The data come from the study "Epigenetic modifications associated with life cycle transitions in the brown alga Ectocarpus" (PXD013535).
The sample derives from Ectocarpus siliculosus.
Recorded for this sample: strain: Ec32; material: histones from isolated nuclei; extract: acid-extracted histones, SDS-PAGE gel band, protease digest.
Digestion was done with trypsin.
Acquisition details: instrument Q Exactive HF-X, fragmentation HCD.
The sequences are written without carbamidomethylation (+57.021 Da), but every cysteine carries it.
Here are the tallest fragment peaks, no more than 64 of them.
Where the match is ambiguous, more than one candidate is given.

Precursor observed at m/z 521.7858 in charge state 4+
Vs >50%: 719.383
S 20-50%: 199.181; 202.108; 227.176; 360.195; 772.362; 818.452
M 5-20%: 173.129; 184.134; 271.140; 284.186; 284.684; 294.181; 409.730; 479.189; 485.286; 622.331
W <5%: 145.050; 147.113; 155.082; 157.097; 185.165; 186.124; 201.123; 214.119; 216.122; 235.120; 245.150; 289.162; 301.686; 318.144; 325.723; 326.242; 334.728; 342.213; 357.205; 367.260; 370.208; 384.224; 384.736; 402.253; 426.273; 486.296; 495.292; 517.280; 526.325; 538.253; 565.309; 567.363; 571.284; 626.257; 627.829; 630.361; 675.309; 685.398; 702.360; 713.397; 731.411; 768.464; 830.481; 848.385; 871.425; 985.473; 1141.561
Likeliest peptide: YKAPGITVIGVNVPHEDFK
Assignment confidence: 99%
Error: +1.9 ppm
Cleavages seen: 12 of 18
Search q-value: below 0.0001
Taxon: Ectocarpus siliculosus
Observed mass: 2083.114 Da
Matched peaks: 719.383 y13-NH3 2+, 772.362 y6, 271.140 int(GVN), 294.181 y2, 479.189 int(PHED), 985.473 y8, 731.411 b7, 713.397 b7-H2O, 830.481 b8, 630.361 b6, 1141.561 y10, 675.309 y5, 871.425 y7, 357.205 b7-H2O 2+, 538.253 y4, 571.284 y10 2+, 384.224 int(IGVN), 147.113 y1, 517.280 b5, 370.208 int(GVNV), 626.257 int(PHEDF), 627.829 y11 2+